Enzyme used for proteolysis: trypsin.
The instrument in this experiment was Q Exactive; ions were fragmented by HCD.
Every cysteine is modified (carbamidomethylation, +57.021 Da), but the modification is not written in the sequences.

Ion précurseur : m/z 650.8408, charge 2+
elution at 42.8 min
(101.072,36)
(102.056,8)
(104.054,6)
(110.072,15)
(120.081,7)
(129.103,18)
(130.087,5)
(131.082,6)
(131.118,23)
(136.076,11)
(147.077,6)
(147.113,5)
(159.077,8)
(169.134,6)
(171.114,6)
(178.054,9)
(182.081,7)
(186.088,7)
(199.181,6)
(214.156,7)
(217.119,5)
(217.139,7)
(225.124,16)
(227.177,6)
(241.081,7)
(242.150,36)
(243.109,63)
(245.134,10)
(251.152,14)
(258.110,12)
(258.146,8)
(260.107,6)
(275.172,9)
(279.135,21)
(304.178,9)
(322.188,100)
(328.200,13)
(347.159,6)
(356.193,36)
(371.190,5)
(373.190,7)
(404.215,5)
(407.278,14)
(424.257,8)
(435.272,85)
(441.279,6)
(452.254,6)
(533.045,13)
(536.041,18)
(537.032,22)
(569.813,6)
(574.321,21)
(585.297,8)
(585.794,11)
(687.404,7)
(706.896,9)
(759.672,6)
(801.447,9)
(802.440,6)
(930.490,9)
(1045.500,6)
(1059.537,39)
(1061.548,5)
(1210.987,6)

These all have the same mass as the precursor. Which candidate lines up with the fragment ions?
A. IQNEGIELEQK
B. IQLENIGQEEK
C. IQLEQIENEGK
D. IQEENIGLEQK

D
Ion matches (b and y): 6 for A, 3 for B, 3 for C and 10 for D.

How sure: 99%
Annotation:
- immonium Q, 101.072
- immonium E, 102.056
- y1-H2O, 129.103
- y1-NH3, 130.087
- y1, 147.113
- a2, 214.156
- b2-NH3, 225.124
- b2, 242.150
- y2-NH3, 258.146
- y2, 275.172
- b3, 371.190
- y3, 404.215
- y5, 574.321
- y10-H2O^2, 585.297
- y10-H2O^2 isotope, 585.794
- y6, 687.404
- y7, 801.447
- y8, 930.490
- y9, 1059.537